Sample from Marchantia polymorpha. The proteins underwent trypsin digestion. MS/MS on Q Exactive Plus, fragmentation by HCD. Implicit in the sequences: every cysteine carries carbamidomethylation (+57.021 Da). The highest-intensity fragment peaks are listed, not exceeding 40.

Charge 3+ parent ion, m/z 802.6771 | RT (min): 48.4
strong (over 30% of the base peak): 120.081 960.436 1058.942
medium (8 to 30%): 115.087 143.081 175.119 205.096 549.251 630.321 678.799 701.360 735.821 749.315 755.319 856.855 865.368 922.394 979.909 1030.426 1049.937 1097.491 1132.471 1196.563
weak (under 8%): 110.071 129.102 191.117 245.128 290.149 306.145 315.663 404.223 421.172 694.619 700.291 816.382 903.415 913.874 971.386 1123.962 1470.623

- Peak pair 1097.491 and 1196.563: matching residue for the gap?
  The gap equals 99.072 and corresponds to valine (V), which has a residue mass of 99.068.

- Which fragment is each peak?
  120.081 (Imm-F); 1058.942 (y(20)++); 960.436 (y(10)); 735.821 (y(14)++); 922.394 (y(17)++); 1097.491 (y(11)); 701.360 (y(7)); 979.909 (y(18)++); 630.321 (y(6)); 115.087 (a(2)); 143.081 (b(2)); 549.251 (y(11)++); 856.855 (y(16)-NH3++); 1030.426 (y(19)++); 1049.937 (y(20)-H2O++); 205.096 (int FG); 175.119 (y(1)); 678.799 (y(13)++); 865.368 (y(16)++); 755.319 (y(21)+++); 1132.471 (y(21)++); 1196.563 (y(12)); 816.382 (y(8)); 903.415 (y(9)); 971.386 (y(18)-NH3++); 110.071 (Imm-H); 404.223 (y(4)); 315.663 (y(6)++); 421.172 (int FGTD); 290.149 (b(3)); 913.874 (y(17)-NH3++); 1123.962 (y(21)-NH3++); 306.145 (int FGT); 1470.623 (y(14))

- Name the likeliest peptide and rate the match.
  AAFGTDNQMNCVHGSDAPESAAR, probability 99%